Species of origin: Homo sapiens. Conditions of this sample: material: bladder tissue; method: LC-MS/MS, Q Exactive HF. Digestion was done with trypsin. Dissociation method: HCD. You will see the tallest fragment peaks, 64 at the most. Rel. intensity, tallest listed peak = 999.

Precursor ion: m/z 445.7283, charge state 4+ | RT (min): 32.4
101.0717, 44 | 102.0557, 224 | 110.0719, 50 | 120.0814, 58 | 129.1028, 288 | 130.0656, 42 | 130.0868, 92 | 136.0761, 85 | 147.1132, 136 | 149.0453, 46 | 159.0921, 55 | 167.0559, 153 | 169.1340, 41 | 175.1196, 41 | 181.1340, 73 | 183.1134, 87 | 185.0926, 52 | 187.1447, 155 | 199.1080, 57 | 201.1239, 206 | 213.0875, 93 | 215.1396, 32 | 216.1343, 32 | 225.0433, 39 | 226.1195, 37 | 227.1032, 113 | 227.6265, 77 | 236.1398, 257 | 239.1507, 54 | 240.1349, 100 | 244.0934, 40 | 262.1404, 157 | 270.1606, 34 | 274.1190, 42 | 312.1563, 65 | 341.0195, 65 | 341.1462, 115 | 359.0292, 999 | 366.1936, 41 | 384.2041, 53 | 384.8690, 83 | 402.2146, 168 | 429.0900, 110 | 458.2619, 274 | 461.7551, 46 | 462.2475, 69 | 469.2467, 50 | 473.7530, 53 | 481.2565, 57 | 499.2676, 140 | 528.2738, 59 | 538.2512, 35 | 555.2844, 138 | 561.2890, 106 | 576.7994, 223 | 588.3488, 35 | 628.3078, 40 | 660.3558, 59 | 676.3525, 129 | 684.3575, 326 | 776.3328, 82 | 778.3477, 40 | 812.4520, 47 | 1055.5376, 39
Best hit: KSWPEPDQKPEPVDK
Posterior probability: 99%
Modified residues: none
Calculated mass: 1778.8839 Da
Precursor error: +0.1 ppm
Share of listed intensity explained: 43%
Bond coverage: 10 of 14
Organism: Homo sapiens
Measured neutral mass: 1778.884 Da
Interpreted peaks:
imm Q 101.0717
imm E 102.0557
y1-H2O 129.1028
y1-NH3 130.0868
y1 147.1132
imm W 159.0921
b2-NH3 199.1080
b2 216.1343
y2 262.1404
internal PVD 312.1563
internal PDQ 341.1462
b3-H2O 384.2041
y10+++ 384.8690
b3 402.2146
y4 458.2619
y8-H2O++ 461.7551
y8-NH3++ 462.2475
b4-H2O 481.2565
b4 499.2676
y9++ 528.2738
internal PEPVD 538.2512
y10++ 576.7994
b5 628.3078
y6 684.3575
y7 812.4520
y9 1055.5376